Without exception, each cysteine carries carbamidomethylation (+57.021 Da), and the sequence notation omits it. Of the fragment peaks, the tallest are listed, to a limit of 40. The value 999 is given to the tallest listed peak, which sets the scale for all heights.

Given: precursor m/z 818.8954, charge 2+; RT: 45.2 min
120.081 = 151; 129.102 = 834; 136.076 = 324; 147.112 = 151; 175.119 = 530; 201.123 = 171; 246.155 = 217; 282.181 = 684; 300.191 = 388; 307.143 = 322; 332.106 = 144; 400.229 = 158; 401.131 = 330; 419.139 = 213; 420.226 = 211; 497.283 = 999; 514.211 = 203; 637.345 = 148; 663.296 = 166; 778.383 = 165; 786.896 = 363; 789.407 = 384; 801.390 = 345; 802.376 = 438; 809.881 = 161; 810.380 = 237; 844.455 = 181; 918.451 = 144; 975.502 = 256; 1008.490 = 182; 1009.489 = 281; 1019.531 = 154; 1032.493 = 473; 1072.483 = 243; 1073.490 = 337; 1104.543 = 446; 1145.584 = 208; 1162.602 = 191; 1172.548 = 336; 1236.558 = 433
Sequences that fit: {"M[+15.9949]TDKINEPIMLCR": "almost certain"}
Mods: oxidation on M1; Calculated mass: 1635.7783 Da; Error: -1.2 ppm; Taxon: Nasonia vitripennis; Observed mass: 1635.776 Da
Labelled peaks:
175.119 y1
1032.493 y8
789.407 y6
786.896 precursor-CH4SO(2+)
1172.548 b10-NH3
810.380 precursor-NH3(2+)
1145.584 y9
809.881 precursor-H2O(2+)
637.345 y10(2+)
918.451 y7
Probably mixed in: VSLVYGQM[+15.9949]NEPPGAR, 2+, precursor 817.40. Ions: y2 246.155, b3 300.191, y4 400.229, y5 497.283, y10 1072.483

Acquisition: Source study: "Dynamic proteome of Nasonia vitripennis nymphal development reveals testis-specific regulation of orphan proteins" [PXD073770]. Source organism: Nasonia vitripennis. Proteomic profiling of heads, legs and testes of Nasonia vitripennis males across four successive pupal stages (white, red-eyed white, bicolor, black nymph), with a focus on testis differentiation. Each tissue and stage was sampled as three independent pools of 64 wasps. Proteins were cut into peptides with trypsin. MS used: Q Exactive HF.